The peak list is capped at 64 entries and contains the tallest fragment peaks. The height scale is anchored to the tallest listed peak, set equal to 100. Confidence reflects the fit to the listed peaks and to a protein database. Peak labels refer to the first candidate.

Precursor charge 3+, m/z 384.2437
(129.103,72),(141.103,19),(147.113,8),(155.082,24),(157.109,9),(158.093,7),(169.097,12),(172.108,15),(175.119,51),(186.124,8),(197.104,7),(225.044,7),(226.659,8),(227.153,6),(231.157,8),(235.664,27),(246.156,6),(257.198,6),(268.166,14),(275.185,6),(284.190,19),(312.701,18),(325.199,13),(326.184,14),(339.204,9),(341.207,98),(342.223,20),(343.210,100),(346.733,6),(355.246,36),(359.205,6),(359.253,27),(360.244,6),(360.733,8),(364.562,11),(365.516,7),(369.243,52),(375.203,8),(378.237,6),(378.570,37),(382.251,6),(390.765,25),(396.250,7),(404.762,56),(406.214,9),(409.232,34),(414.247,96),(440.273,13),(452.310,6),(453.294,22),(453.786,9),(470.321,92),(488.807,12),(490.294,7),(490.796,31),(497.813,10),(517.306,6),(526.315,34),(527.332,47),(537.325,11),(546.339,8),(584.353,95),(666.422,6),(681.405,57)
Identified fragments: 175.119 -> y1 | 246.156 -> y2 | 343.210 -> y3 | 172.108 -> y3++ | 414.247 -> y4 | 527.332 -> y5 | 584.353 -> y6 | 681.405 -> y7 | 341.207 -> y7++ | 497.813 -> y10++ | 342.223 -> b3 | 470.321 -> b4 | 235.664 -> b4++ | 284.190 -> b5++ | 312.701 -> b6++ | 369.243 -> b7++ | 404.762 -> b8++ | 488.807 -> b10++ | 157.109 -> y1-H2O | 158.093 -> y1-NH3 | 326.184 -> y3-NH3 | 197.104 -> b2-NH3 | 325.199 -> b3-NH3 | 452.310 -> b4-H2O | 226.659 -> b4-H2O++ | 227.153 -> b4-NH3++ | 275.185 -> b5-H2O++ | 360.733 -> b7-NH3++ | 396.250 -> b8-NH3++ | 378.237 -> precursor-H2O+++ | 378.570 -> precursor-NH3+++ | 141.103 -> int AP-CO | 155.082 -> int PG | 169.097 -> int AP | 186.124 -> int GK | 257.198 -> int KK | 268.166 -> int PGL | 339.204 -> int PGLA
Best match: RGKKPGLAPAR
Probability: 99%
Also possible: none close
Error: -0.2 ppm
Matched intensity: 72%
Backbone bonds with an ion: 9 of 10
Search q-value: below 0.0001
Observed mass: 1149.709 Da
Order taken from the database: G2-K3

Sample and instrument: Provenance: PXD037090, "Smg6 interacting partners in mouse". In terms of species, the sample is from Mus musculus. Sample details: material: chromatoid body from testis; genotype: control (Smg6 floxed, Ngn3-Cre negative); extract: DDX4 immunoprecipitation (chromatoid body isolation). Cleavage enzyme: trypsin. Mass spectrometer: LTQ Orbitrap Elite. Fragmentation method: HCD.